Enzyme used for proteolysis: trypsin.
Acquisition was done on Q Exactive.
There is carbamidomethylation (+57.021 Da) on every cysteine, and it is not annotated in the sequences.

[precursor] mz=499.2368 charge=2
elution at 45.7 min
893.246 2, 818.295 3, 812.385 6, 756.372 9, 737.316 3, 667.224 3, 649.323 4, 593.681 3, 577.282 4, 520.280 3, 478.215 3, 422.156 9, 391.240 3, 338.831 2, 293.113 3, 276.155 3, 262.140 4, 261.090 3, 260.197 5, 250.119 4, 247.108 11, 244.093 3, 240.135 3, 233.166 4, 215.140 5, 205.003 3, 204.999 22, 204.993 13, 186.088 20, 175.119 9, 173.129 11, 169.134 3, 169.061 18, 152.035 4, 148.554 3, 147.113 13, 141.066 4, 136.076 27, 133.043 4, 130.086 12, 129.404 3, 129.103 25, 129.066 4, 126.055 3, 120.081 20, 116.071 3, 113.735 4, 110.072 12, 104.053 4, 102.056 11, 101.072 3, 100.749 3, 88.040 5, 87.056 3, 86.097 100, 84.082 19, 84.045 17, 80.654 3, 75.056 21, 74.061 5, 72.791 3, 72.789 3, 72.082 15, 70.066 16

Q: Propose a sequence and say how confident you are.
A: GQYEEMLK
Match probability: 99%

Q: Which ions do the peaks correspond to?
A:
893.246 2 ?, 818.295 3 ?, 812.385 6 y6, 756.372 9 ?, 737.316 3 ?, 667.224 3 ?, 649.323 4 y5, 593.681 3 ?, 577.282 4 ?, 520.280 3 y4, 478.215 3 ?, 422.156 9 internal YEE, 391.240 3 y3, 338.831 2 ?, 293.113 3 ?, 276.155 3 ?, 262.140 4 ?, 261.090 3 ?, 260.197 5 y2, 250.119 4 ?, 247.108 11 ?, 244.093 3 ?, 240.135 3 ?, 233.166 4 ?, 215.140 5 ?, 205.003 3 ?, 204.999 22 ?, 204.993 13 ?, 186.088 20 b2, 175.119 9 ?, 173.129 11 ?, 169.134 3 ?, 169.061 18 b2-NH3, 152.035 4 ?, 148.554 3 ?, 147.113 13 y1, 141.066 4 ?, 136.076 27 Y immonium, 133.043 4 ?, 130.086 12 y1-NH3, 129.404 3 ?, 129.103 25 y1-H2O, 129.066 4 ?, 126.055 3 ?, 120.081 20 ?, 116.071 3 ?, 113.735 4 ?, 110.072 12 ?, 104.053 4 M immonium, 102.056 11 E immonium, 101.072 3 Q immonium, 100.749 3 ?, 88.040 5 ?, 87.056 3 ?, 86.097 100 L/I immonium, 84.082 19 K-NH3 immonium, 84.045 17 E-H2O immonium, 80.654 3 ?, 75.056 21 ?, 74.061 5 ?, 72.791 3 ?, 72.789 3 ?, 72.082 15 ?, 70.066 16 ?

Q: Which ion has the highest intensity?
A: The identity of the m/z 86.097 peak is L/I immonium: the immonium ion of leucine or isoleucine.

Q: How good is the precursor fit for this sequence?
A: The error is +0.4 ppm relative to the theoretical m/z of 499.2366.

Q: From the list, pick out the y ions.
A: y1, y2, y3, y4, y5 and y6.

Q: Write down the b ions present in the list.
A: b2.